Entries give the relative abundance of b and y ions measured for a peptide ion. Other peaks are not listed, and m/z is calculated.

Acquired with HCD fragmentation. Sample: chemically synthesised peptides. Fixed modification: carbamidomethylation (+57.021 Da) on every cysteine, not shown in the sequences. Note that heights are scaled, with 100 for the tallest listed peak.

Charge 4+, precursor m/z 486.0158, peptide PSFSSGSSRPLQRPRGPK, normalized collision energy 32
  805.448: 2.8 y15(2+)
  761.932: 1.0 y14(2+)
  718.416: 0.9 y13(2+)
  615.334: 100.0 y17(3+)
  586.324: 47.3 y16(3+)
  566.633: 1.2 b16(3+)
  554.341: 0.6 y5
  552.278: 0.3 b11(2+)
  537.301: 16.3 y15(3+)
  524.822: 1.6 y9(2+)
  508.290: 2.9 y14(3+)
  479.280: 0.7 y13(3+)
  463.241: 0.5 b13(3+)
  419.193: 0.2 b4
  332.160: 0.5 b3
  301.187: 0.7 y3
  244.166: 0.2 y2
  185.092: 7.2 b2
  147.113: 1.1 y1

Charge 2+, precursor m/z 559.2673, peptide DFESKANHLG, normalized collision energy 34
  929.411: 58.7 b8
  855.432: 46.9 y8
  792.352: 41.3 b7
  726.389: 75.7 y7
  678.309: 11.3 b6
  607.272: 3.7 b5
  521.751: 10.9 b9(2+)
  511.262: 33.3 y5
  501.754: 26.5 y9(2+)
  479.177: 5.6 b4
  465.209: 100.0 b8(2+)
  440.225: 13.1 y4
  428.220: 12.9 y8(2+)
  392.145: 31.3 b3
  363.698: 14.0 y7(2+)
  326.182: 29.3 y3
  263.103: 99.0 b2
  189.123: 33.6 y2

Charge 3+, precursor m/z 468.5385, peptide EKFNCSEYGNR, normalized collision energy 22
  895.361: 8.8 b7
  766.319: 3.3 b6
  725.321: 9.5 y6
  679.287: 2.0 b5
  638.289: 33.7 y5
  637.783: 3.0 y10(2+)
  573.735: 3.0 y9(2+)
  519.256: 2.6 b4
  509.247: 100.0 y4
  500.201: 1.6 y8(2+)
  448.184: 3.1 b7(2+)
  443.180: 5.1 y7(2+)
  383.663: 1.9 b6(2+)
  363.164: 1.9 y6(2+)
  346.183: 53.4 y3
  340.147: 1.5 b5(2+)
  289.162: 2.5 y2
  258.145: 1.2 b2
  255.127: 20.0 y4(2+)
  175.119: 1.8 y1
  173.595: 0.7 y3(2+)

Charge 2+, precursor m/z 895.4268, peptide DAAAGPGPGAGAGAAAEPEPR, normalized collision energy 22
  1532.745: 1.3 y18
  1518.682: 2.4 b19
  1461.708: 7.9 y17
  1404.687: 12.8 y16
  1307.634: 3.4 y15
  1292.587: 10.2 b17
  1250.612: 15.7 y14
  1163.544: 4.8 b16
  1153.560: 1.7 y13
  1096.538: 3.8 y12
  1092.507: 2.6 b15
  1025.501: 20.0 y11
  1021.470: 3.7 b14
  968.480: 4.8 y10
  950.433: 1.6 b13
  897.442: 12.3 y9
  893.411: 6.4 b12
  840.421: 2.3 y8
  837.913: 1.4 y20(2+)
  822.374: 2.2 b11
  802.395: 15.3 y19(2+)
  769.384: 6.9 y7
  766.876: 38.4 y18(2+)
  765.353: 11.7 b10
  731.358: 87.3 y17(2+)
  702.847: 100.0 y16(2+)
  698.347: 6.8 y6
  694.315: 2.8 b9
  654.321: 1.0 y15(2+)
  637.294: 1.1 b8
  627.310: 10.8 y5
  625.810: 6.2 y14(2+)
  540.241: 9.5 b7
  498.267: 31.1 y4
  483.220: 1.8 b6
  401.214: 0.6 y3
  386.167: 11.3 b5
  329.146: 6.6 b4
  272.172: 10.7 y2
  258.108: 9.1 b3
  187.071: 1.6 b2
  175.119: 0.5 y1

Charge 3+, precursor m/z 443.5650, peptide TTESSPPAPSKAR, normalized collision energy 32
  997.543: 2.5 y10
  910.510: 2.1 y9
  823.478: 16.6 y8
  726.426: 49.9 y7
  629.373: 11.1 y6
  614.320: 0.9 y12(2+)
  603.262: 1.3 b6
  563.796: 4.9 y11(2+)
  558.336: 46.4 y5
  499.275: 4.3 y10(2+)
  461.283: 7.8 y4
  455.759: 7.1 y9(2+)
  412.243: 100.0 y8(2+)
  374.251: 1.7 y3
  363.716: 17.4 y7(2+)
  332.145: 0.9 b3
  315.190: 1.6 y6(2+)
  279.672: 17.0 y5(2+)
  246.156: 1.2 y2
  231.145: 1.0 y4(2+)
  203.103: 17.4 b2

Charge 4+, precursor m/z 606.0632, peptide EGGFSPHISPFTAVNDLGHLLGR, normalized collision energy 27
  994.543: 14.2 y9
  855.470: 9.6 y16(2+)
  798.928: 15.3 y15(2+)
  764.734: 15.6 y22(3+)
  755.412: 23.9 y14(2+)
  745.727: 14.6 y21(3+)
  726.720: 5.0 y20(3+)
  706.886: 13.8 y13(2+)
  677.697: 31.5 y19(3+)
  652.389: 17.7 y6
  648.687: 34.9 y18(3+)
  633.352: 100.0 y12(2+)
  616.336: 29.4 y17(3+)
  595.367: 5.4 y5
  582.828: 67.6 y11(2+)
  547.309: 57.6 y10(2+)
  503.944: 27.4 y14(3+)
  497.775: 43.1 y9(2+)
  458.309: 5.8 y4
  422.570: 9.9 y12(3+)
  383.240: 7.3 y7(2+)
  365.209: 3.8 y10(3+)
  345.224: 6.7 y3
  232.140: 6.9 y2

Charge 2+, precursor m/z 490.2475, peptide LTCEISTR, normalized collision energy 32
  866.404: 35.2 y7
  765.356: 100.0 y6
  605.325: 48.6 y5
  504.212: 2.8 b4
  476.283: 45.5 y4
  433.705: 7.2 y7(2+)
  383.182: 17.3 y6(2+)
  375.170: 3.0 b3
  363.199: 29.3 y3
  276.167: 4.2 y2
  238.645: 0.4 y4(2+)
  215.139: 18.3 b2
  175.119: 6.4 y1

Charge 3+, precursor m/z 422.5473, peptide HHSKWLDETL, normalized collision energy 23
  904.442: 4.9 b7
  789.415: 6.7 b6
  676.331: 4.6 b5
  567.770: 91.4 b9(2+)
  517.246: 44.0 b8(2+)
  452.725: 29.7 b7(2+)
  395.211: 14.0 b6(2+)
  362.157: 3.5 b3
  338.669: 4.1 b5(2+)
  275.125: 23.3 b2
  245.630: 3.6 b4(2+)
  233.150: 14.2 y2
  132.102: 100.0 y1

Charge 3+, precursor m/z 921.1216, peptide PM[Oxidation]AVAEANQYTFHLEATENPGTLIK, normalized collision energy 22
  1422.759: 7.6 y13
  1339.599: 5.5 b12
  1332.652: 5.0 y24(2+)
  1285.700: 15.7 y12
  1259.135: 84.6 y23(2+)
  1251.584: 8.3 b23(2+)
  1223.616: 34.4 y22(2+)
  1195.042: 4.0 b22(2+)
  1174.082: 100.0 y21(2+)
  1172.616: 28.5 y11
  1138.563: 43.3 y20(2+)
  1091.483: 5.9 b10
  1074.042: 39.2 y19(2+)
  1067.481: 23.9 b19(2+)
  1043.573: 20.5 y10
  1038.523: 19.7 y18(2+)
  1010.459: 12.8 b18(2+)
  981.502: 5.5 y17(2+)
  972.536: 20.4 y9
  945.938: 7.8 b17(2+)
  928.419: 3.3 b9
  917.473: 11.2 y16(2+)
  895.414: 18.3 b16(2+)
  871.488: 9.1 y8
  859.896: 27.1 b15(2+)
  835.941: 12.6 y15(2+)
  800.361: 5.0 b8
  795.375: 28.7 b14(2+)
  785.417: 7.6 y14(2+)
  742.446: 11.3 y7
  738.832: 38.1 b13(2+)
  711.883: 25.5 y13(2+)
  686.318: 10.8 b7
  628.403: 22.1 y6
  615.281: 16.1 b6
  531.350: 3.4 y5
  486.238: 21.0 b5
  415.201: 55.3 b4
  373.281: 4.7 y3
  316.133: 40.5 b3
  260.197: 8.6 y2
  245.095: 63.2 b2
  147.113: 10.3 y1

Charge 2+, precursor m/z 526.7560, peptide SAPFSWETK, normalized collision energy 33
  894.436: 26.2 y7
  797.383: 34.1 y6
  650.314: 39.8 y5
  563.282: 6.7 y4
  490.230: 1.5 b5
  447.721: 100.0 y7(2+)
  377.203: 3.0 y3
  248.160: 19.8 y2
  159.076: 14.8 b2
  147.113: 13.6 y1